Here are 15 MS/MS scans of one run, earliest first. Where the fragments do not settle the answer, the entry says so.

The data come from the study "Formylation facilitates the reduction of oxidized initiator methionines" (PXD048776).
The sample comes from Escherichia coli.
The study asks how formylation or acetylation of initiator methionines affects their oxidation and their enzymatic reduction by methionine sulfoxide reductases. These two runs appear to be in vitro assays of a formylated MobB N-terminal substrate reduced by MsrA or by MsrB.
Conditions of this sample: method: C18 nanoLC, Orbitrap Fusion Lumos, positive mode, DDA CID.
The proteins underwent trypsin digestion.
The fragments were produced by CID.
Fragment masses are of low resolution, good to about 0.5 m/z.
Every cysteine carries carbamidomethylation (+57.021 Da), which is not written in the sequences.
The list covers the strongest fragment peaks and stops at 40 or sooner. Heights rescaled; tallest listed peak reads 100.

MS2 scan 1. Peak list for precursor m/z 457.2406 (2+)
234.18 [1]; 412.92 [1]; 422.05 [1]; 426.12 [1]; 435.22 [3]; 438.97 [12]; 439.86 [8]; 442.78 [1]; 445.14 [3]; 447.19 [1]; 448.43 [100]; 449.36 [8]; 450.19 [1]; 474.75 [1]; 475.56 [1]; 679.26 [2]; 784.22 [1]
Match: QSLHETAK, 60%; or other, 40%
Fragment annotation: 679.26 [b6-NH3+]

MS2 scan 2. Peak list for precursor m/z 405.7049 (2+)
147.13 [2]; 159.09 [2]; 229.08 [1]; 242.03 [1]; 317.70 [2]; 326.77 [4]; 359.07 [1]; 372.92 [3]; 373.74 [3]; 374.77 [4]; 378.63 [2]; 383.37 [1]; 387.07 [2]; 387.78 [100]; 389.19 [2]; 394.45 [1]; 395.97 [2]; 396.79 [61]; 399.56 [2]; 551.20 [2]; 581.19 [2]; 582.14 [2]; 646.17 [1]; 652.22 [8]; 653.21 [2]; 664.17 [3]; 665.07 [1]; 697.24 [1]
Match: GTTTM(+15.99)GVK, 90%
Backbone bonds with an ion: 2 of 7
Fragment annotation: 652.22 [y6+]; 326.77 [y6++]; 664.17 [b7+]; 396.79 [precursor-H2O++]; 653.21 [y6+ M+1]; 665.07 [b7+ M+1]

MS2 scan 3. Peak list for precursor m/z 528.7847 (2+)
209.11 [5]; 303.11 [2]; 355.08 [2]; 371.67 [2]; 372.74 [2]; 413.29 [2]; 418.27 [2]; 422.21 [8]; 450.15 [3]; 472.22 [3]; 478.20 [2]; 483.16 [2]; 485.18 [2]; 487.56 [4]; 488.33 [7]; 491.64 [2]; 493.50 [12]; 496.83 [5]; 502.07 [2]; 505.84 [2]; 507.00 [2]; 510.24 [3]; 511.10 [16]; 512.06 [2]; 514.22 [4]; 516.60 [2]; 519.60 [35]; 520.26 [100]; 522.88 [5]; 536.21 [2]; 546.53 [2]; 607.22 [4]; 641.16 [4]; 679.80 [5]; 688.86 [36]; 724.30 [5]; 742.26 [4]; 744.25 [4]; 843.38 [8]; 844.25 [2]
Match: QALHATM(+15.99)LR, 85%; or other, 15%
Backbone bonds with an ion: 2 of 8
Fragment annotation: 607.22 [y5+]; 744.25 [y6+]; 450.15 [b4+]; 422.21 [a4+]; 519.60 [precursor-H2O++]

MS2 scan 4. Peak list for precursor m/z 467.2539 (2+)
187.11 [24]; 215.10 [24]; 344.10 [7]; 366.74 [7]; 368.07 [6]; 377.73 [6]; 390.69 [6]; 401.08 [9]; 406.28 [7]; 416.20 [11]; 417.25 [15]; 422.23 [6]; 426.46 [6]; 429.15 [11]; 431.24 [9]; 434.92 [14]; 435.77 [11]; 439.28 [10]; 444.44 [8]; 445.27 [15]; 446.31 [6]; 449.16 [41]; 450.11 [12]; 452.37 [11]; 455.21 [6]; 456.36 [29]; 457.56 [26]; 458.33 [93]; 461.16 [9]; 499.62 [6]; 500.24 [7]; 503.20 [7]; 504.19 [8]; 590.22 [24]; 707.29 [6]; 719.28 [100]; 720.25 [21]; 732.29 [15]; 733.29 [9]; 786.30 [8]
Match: TLESSGAIR, 98%
Backbone bonds with an ion: 4 of 8
Fragment annotation: 416.20 [y4+]; 503.20 [y5+]; 590.22 [y6+]; 719.28 [y7+]; 215.10 [b2+]; 344.10 [b3+]; 431.24 [b4+]; 500.24 [b5-H2O+]; 187.11 [a2+]; 458.33 [precursor-H2O++]; 720.25 [y7+ M+1]

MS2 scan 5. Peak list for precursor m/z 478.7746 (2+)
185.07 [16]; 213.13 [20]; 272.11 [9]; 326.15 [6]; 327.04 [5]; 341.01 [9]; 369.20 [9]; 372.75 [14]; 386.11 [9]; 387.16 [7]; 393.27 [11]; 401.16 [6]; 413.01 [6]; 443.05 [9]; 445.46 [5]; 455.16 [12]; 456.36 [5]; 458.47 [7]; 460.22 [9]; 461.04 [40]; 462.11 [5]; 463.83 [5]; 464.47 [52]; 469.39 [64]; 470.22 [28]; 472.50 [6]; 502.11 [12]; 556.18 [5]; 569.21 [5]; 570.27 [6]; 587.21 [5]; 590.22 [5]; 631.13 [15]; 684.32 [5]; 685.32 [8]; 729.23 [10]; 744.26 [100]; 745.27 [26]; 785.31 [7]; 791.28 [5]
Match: IVLETEPR, 99%
Backbone bonds with an ion: 5 of 7
Fragment annotation: 272.11 [y2+]; 401.16 [y3+]; 502.11 [y4+]; 631.13 [y5+]; 744.26 [y6+]; 372.75 [y6++]; 213.13 [b2+]; 326.15 [b3+]; 455.16 [b4+]; 556.18 [b5+]; 685.32 [b6+]; 185.07 [a2+]; 469.39 [precursor-H2O++]; 745.27 [y6+ M+1]

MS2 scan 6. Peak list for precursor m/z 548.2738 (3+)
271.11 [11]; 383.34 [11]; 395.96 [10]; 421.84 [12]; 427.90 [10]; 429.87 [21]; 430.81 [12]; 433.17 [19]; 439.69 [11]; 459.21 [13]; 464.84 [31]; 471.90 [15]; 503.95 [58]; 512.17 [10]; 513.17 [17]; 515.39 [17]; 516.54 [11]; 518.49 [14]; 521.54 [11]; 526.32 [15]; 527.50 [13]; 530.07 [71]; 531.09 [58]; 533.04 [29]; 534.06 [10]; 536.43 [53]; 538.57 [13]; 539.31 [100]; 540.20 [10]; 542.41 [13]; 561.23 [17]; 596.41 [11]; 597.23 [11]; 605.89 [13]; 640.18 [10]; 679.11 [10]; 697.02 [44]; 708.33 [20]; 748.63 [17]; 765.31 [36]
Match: EKNELTYGFQSAQK, 99%
Backbone bonds with an ion: 6 of 13
Fragment annotation: 433.17 [y4+]; 561.23 [y5+]; 708.33 [y6+]; 765.31 [y7+]; 383.34 [y7++]; 464.84 [y8++]; 515.39 [y9++]; 439.69 [b7++]; 605.89 [b10++]

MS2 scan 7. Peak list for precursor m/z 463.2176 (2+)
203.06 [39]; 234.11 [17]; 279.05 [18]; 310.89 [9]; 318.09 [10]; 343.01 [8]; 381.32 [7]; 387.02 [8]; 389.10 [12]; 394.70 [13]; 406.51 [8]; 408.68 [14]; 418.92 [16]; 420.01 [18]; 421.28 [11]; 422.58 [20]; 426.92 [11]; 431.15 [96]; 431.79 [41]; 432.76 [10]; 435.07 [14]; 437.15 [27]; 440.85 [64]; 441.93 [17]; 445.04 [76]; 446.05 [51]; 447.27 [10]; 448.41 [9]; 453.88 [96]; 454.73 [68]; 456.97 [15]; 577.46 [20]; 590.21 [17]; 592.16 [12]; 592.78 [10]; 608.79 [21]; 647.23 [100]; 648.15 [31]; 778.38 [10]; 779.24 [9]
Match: M(+15.99)MGGLWSK, 80%; or MM(+15.99)GGLWSK, 20%
These differ only in where the modification sits.
Fragment annotation for the first candidate: 234.11 [y2+]; 420.01 [y3+]; 590.21 [y5+]; 647.23 [y6+]; 778.38 [y7+]; 279.05 [b2+]; 318.09 [b3-H2O+]; 453.88 [precursor-H2O++]; 648.15 [y6+ M+1]

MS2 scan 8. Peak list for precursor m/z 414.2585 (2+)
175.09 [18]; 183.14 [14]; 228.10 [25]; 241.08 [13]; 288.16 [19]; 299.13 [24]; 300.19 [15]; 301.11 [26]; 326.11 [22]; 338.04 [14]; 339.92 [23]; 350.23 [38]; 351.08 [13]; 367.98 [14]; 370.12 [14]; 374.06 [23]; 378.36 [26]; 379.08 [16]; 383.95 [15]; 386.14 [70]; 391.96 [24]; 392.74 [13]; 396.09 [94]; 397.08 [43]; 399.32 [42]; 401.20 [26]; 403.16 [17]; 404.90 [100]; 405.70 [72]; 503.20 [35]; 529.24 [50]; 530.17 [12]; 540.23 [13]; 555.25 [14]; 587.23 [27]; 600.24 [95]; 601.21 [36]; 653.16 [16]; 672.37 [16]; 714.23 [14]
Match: AGVAQLLR, 99%
Backbone bonds with an ion: 6 of 7
Fragment annotation: 175.09 [y1+]; 288.16 [y2+]; 401.20 [y3+]; 529.24 [y4+]; 600.24 [y5+]; 350.23 [y6++]; 228.10 [b3+]; 299.13 [b4+]; 540.23 [b6+]; 404.90 [precursor-H2O++]; 530.17 [y4+ M+1]; 601.21 [y5+ M+1]

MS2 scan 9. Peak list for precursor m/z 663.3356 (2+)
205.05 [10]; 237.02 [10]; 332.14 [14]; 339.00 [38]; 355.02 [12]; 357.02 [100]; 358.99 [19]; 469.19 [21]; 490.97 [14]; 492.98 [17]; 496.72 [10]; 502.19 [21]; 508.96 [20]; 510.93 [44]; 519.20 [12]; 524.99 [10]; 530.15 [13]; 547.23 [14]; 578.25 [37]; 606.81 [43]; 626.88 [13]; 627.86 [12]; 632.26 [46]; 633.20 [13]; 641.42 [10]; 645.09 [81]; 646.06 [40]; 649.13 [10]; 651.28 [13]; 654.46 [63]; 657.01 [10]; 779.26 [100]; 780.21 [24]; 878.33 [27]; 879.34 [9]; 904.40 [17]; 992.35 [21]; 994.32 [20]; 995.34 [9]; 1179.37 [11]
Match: LGYNVFYHGQK, 99%
Backbone bonds with an ion: 9 of 10
Fragment annotation: 332.14 [y3+]; 469.19 [y4+]; 632.26 [y5+]; 779.26 [y6+]; 878.33 [y7+]; 992.35 [y8+]; 496.72 [y8++]; 578.25 [y9++]; 606.81 [y10++]; 547.23 [b5+]; 994.32 [b8+]; 1179.37 [b10+]; 530.15 [b5-NH3+]; 519.20 [a5+]; 654.46 [precursor-H2O++]; 633.20 [y5+ M+1]; 780.21 [y6+ M+1]; 879.34 [y7+ M+1]; 995.34 [b8+ M+1]

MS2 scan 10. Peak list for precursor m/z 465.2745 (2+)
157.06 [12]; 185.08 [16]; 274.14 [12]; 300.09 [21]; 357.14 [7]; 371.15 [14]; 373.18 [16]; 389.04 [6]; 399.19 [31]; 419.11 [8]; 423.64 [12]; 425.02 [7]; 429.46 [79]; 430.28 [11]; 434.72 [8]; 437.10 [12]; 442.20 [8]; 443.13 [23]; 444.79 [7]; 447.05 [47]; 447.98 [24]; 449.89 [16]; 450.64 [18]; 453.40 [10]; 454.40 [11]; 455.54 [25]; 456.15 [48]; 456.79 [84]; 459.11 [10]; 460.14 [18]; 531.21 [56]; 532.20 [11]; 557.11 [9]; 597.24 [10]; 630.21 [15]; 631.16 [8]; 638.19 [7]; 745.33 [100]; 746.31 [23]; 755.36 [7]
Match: AIDVASVVR, 99%
Backbone bonds with an ion: 7 of 8
Fragment annotation: 274.14 [y2+]; 373.18 [y3+]; 460.14 [y4+]; 531.21 [y5+]; 630.21 [y6+]; 745.33 [y7+]; 185.08 [b2+]; 300.09 [b3+]; 399.19 [b4+]; 557.11 [b6+]; 755.36 [b8+]; 638.19 [b7-H2O+]; 371.15 [a4+]; 157.06 [a2+ or y1-H2O+]; 456.15 [precursor-H2O++]; 532.20 [y5+ M+1]; 631.16 [y6+ M+1]; 746.31 [y7+ M+1]

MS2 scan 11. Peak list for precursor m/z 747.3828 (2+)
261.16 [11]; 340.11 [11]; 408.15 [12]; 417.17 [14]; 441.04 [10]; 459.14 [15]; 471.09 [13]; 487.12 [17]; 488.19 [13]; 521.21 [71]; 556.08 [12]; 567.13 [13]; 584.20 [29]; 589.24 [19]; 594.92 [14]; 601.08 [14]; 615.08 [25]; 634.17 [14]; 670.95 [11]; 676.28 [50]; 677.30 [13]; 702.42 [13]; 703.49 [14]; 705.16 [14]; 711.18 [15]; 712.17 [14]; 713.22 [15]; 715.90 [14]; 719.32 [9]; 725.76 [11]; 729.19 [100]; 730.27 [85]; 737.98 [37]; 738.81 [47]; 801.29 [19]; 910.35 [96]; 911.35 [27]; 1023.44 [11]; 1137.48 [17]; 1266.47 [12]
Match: INENLYASTALER, 99%
Backbone bonds with an ion: 8 of 12
Fragment annotation: 417.17 [y3+]; 488.19 [y4+]; 589.24 [y5+]; 676.28 [y6+]; 910.35 [y8+]; 1023.44 [y9+]; 1137.48 [y10+]; 1266.47 [y11+]; 471.09 [b4+]; 584.20 [b5+]; 340.11 [b3-NH3+]; 567.13 [b5-NH3+]; 729.19 [b6-H2O+]; 801.29 [b7-NH3+]; 719.32 [a6+]; 737.98 [precursor-H2O++]; 677.30 [y6+ M+1]; 911.35 [y8+ M+1]

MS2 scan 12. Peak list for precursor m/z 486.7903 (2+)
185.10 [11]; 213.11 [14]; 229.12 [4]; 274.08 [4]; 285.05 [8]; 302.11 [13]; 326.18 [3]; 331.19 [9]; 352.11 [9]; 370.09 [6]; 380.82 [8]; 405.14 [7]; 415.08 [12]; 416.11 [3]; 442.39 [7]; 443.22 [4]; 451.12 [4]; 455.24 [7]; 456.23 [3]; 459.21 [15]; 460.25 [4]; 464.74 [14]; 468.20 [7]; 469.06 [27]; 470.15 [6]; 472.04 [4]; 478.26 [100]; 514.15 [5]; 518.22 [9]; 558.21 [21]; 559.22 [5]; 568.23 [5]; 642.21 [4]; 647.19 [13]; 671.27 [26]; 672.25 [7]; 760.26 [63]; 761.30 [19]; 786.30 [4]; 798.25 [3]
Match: IVLEITER, 70%; or LVLELTER, 25%
The I/L forms fit the peaks equally well.
Fragment annotation for the first candidate: 405.14 [y3+]; 518.22 [y4+]; 647.19 [y5+]; 760.26 [y6+]; 380.82 [y6++]; 213.11 [b2+]; 326.18 [b3+]; 455.24 [b4+]; 568.23 [b5+]; 185.10 [a2+]; 761.30 [y6+ M+1]

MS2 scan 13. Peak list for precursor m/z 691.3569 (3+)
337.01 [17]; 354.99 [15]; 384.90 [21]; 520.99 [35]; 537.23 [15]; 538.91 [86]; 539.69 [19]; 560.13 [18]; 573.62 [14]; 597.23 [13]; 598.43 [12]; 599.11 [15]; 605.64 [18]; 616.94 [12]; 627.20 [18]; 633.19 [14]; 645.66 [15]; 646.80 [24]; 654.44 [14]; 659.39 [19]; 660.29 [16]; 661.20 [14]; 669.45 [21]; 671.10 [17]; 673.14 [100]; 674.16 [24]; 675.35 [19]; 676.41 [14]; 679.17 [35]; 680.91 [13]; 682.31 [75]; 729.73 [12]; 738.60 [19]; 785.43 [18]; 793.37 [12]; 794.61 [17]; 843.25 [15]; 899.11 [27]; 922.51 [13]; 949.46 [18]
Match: NLQQLNAQM(+15.99)AQEAINLTR, 90%
Backbone bonds with an ion: 4 of 17
Fragment annotation: 738.60 [y13++]; 597.23 [b5+]; 785.43 [b14++]; 899.11 [b16++]; 949.46 [b17++]; 669.45 [y6-H2O+]

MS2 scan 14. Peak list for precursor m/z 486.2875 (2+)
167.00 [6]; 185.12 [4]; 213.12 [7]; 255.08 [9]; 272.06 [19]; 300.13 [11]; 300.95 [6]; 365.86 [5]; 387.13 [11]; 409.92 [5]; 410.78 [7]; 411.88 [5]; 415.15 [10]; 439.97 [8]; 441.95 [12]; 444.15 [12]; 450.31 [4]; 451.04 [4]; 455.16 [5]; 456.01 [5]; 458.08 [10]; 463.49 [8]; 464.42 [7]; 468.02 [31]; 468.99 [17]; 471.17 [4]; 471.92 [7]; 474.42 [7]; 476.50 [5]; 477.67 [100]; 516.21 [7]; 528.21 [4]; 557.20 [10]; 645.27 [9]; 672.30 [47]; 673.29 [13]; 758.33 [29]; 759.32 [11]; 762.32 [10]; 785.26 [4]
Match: WLDLGIVR, 99%
Backbone bonds with an ion: 3 of 7
Fragment annotation: 444.15 [y4+]; 557.20 [y5+]; 672.30 [y6+]; 300.13 [b2+]; 415.15 [b3+]; 528.21 [b4+]; 272.06 [a2+]; 387.13 [y3+ or a3+]; 477.67 [precursor-H2O++]; 673.29 [y6+ M+1]

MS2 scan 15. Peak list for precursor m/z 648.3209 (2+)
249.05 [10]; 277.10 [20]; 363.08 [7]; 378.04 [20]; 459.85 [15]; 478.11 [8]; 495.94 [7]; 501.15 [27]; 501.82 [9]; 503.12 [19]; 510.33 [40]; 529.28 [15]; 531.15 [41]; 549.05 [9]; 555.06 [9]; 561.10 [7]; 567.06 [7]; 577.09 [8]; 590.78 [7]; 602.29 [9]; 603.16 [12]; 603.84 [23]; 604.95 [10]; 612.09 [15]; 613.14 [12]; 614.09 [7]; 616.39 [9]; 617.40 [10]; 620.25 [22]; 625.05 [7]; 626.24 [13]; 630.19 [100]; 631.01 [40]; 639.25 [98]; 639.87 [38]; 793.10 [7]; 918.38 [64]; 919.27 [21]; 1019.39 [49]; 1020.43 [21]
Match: FETPLM(+15.99)WIDK, 90%
Backbone bonds with an ion: 3 of 9
Fragment annotation: 561.10 [y4+]; 918.38 [y7+]; 459.85 [y7++]; 1019.39 [y8+]; 510.33 [y8++]; 277.10 [b2+]; 378.04 [b3+]; 249.05 [a2+]; 639.25 [precursor-H2O++]; 919.27 [y7+ M+1]; 1020.43 [y8+ M+1]